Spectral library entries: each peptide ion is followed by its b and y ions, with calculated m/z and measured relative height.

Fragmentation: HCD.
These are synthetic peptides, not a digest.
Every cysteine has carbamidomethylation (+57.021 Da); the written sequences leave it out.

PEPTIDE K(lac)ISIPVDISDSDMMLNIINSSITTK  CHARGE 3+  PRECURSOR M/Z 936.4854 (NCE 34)
863.483;100.0 (y8)|314.207;63.1 (b2)|750.399;61.7 (y7)|1090.610;60.5 (y10)|349.208;60.5 (y3)|401.239;45.1 (b3)|1203.694;39.1 (y11)|1342.674;38.3 (b12)|514.324;32.3 (b4)|825.472;30.1 (b7)|
549.324;26.5 (y5)|976.567;26.5 (y9)|636.356;22.8 (y6)|248.160;20.6 (y2)|147.113;17.6 (y1)|938.556;14.7 (b8)|462.292;13.8 (y4)|1334.735;12.7 (y12)|710.445;11.7 (b6)|201.123;8.5 (b3 2+)|
513.297;6.1 (b9 2+)|413.239;6.0 (b7 2+)|671.840;5.5 (b12 2+)

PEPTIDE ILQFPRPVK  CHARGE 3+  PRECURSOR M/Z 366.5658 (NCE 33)
596.388;100.0 (y5)|743.456;60.7 (y6)|147.113;24.3 (y1)|343.234;14.7 (y3)|298.698;7.4 (y5 2+)|227.175;6.7 (b2)|871.515;6.6 (y7)|499.335;5.9 (y4)

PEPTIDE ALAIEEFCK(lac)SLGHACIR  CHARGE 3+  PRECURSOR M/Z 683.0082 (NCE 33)
185.128;100.0 (b2)|256.166;52.2 (b3)|175.119;47.1 (y1)|713.351;25.3 (y6)|328.668;17.1 (y5 2+)|288.203;10.2 (y2)|896.429;8.5 (y14 2+)|448.234;7.3 (y3)|413.721;4.0 (y7 2+)|519.271;3.9 (y4)

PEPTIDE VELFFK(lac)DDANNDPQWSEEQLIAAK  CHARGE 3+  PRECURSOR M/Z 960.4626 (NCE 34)
229.118;100.0 (b2)|289.187;61.2 (y3)|988.531;54.2 (y9)|1174.610;41.1 (y10)|342.202;39.6 (b3)|218.150;35.5 (y2)|147.113;34.7 (y1)|402.271;30.2 (y4)|1399.722;26.3 (y12)|772.456;19.5 (y7)|
700.364;18.2 (y12 2+)|489.271;15.1 (b4)|901.499;14.7 (y8)|515.355;14.0 (y5)|1066.509;9.3 (b8)|643.414;7.6 (y6)|951.482;7.4 (b7)|1302.669;7.3 (y11)|836.455;4.7 (b6)

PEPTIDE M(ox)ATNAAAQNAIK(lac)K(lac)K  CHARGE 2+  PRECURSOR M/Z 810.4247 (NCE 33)
547.345;100.0 (y3)|1044.605;84.5 (y8)|1115.642;81.9 (y9)|219.080;80.2 (b2)|347.229;55.1 (y2)|845.509;44.2 (y6)|1186.679;36.7 (y10)|505.208;36.7 (b5)|1300.722;36.2 (y11)|973.568;33.3 (y7)|
660.429;32.3 (y4)|731.466;24.5 (y5)|320.127;20.7 (b3)|1401.770;16.8 (y12)|147.113;12.4 (y1)|434.170;11.6 (b4)|576.245;7.7 (b6)|960.420;5.4 (b10)|647.282;4.6 (b7)|775.340;3.4 (b8)|
1472.807;3.1 (y13)|1073.504;2.3 (b11)

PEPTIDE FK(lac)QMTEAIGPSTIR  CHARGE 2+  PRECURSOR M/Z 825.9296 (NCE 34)
175.119;100.0 (y1)|630.357;65.2 (y6)|1303.667;59.0 (y12)|348.192;47.0 (b2)|1175.609;44.4 (y11)|1044.568;42.6 (y10)|814.478;33.8 (y8)|943.521;31.8 (y9)|743.441;24.0 (y7)|476.250;20.5 (b3)|
573.336;13.2 (y5)|476.283;4.7 (y4)|288.203;4.7 (y2)

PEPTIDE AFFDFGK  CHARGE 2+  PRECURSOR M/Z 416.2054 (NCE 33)
351.203;100.0 (y3)|204.134;79.0 (y2)|613.298;57.1 (y5)|466.230;39.0 (y4)|147.113;37.3 (y1)|219.113;13.2 (b2)|760.366;5.5 (y6)